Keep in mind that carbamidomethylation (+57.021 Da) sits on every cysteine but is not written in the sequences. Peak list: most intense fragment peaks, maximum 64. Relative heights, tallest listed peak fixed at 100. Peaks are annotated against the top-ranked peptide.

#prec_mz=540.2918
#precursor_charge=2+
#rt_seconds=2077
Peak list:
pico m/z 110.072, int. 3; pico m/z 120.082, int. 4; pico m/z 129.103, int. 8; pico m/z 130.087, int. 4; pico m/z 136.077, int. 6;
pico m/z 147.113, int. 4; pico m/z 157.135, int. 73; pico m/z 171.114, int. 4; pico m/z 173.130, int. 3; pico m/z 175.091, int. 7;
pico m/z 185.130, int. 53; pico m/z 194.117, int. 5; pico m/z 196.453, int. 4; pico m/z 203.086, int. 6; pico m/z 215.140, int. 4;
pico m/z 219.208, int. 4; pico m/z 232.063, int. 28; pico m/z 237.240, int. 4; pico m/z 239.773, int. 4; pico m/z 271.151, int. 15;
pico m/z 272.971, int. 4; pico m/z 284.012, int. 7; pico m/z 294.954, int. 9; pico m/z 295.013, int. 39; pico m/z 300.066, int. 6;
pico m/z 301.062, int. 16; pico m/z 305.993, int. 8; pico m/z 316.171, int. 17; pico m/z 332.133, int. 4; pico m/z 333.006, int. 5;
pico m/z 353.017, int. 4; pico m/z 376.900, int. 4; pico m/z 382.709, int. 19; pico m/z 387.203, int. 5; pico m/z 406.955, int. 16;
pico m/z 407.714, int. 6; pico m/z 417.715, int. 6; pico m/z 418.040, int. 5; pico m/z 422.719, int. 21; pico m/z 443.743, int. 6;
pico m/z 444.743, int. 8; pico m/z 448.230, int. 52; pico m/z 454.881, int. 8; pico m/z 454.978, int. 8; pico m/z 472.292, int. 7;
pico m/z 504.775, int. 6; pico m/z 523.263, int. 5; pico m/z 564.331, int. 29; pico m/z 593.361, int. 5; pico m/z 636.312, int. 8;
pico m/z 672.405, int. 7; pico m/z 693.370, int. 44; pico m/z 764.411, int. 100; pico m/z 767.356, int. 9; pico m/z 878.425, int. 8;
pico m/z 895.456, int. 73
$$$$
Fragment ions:
- imm(F), 120.08
- y1-H2O, 129.10
- y1-NH3, 130.09
- y1, 147.11
- a2, 157.14
- int. MA-CO, 175.09
- b2, 185.13
- int. MA, 203.09
- b3, 316.17
- y6++, 382.71
- b4, 387.20
- y7++, 448.23
- y8++, 504.78
- y4, 564.33
- y5, 693.37
- y6, 764.41
- y7-NH3, 878.43
- y7, 895.46
Leading candidate: ALMAEFNRK, high
Modifications: none
Molecular formula: C47H78N14O13S
Monoisotopic mass: 1078.5593 Da
Intensity explained: 62%
Source protein: Sialate:O-sulfotransferase 2 (WSCD2, Q2TBF2)
Neutral mass: 1078.569 Da

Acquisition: Sample species: Homo sapiens. Enzyme: trypsin. Fragmentation was done with HCD.